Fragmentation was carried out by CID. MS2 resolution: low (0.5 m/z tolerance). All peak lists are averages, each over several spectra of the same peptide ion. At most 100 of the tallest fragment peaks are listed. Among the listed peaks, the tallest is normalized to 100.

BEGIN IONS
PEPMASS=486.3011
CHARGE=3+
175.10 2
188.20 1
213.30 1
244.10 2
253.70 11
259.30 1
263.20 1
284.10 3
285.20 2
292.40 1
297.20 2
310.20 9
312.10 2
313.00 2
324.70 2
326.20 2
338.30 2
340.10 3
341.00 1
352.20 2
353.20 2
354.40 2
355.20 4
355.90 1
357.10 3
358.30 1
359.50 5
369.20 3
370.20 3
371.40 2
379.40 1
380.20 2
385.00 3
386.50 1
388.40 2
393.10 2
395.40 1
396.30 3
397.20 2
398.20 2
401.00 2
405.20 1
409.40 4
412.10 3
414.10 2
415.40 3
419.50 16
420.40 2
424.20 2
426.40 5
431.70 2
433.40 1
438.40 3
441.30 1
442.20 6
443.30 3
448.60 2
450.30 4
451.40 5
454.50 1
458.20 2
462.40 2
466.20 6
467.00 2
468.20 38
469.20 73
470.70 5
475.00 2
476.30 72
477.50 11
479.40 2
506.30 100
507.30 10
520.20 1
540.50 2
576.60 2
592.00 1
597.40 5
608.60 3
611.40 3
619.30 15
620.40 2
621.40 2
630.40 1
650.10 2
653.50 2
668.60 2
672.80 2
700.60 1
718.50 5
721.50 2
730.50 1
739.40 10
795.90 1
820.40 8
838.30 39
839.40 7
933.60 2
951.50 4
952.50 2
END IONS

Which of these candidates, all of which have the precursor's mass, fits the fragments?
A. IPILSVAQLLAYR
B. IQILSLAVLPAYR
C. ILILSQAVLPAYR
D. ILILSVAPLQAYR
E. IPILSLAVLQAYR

The answer is B. Ion matches (b and y): 7 for A, 19 for B, 17 for C, 7 for D and 9 for E.

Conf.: 99%
Peak labels: 253.70 y4^2, 310.20 y5^2, 355.20 b3, 370.20 b7^2, 419.50 b8^2, 450.30 b4-H2O, 468.20 b4, 476.30 b9^2, 506.30 y4, 507.30 y4 M+1, 619.30 y5, 620.40 y5 M+1, 718.50 y6, 739.40 b7, 838.30 b8, 839.40 b8 M+1, 933.60 b9-H2O, 951.50 b9, 952.50 b9 M+1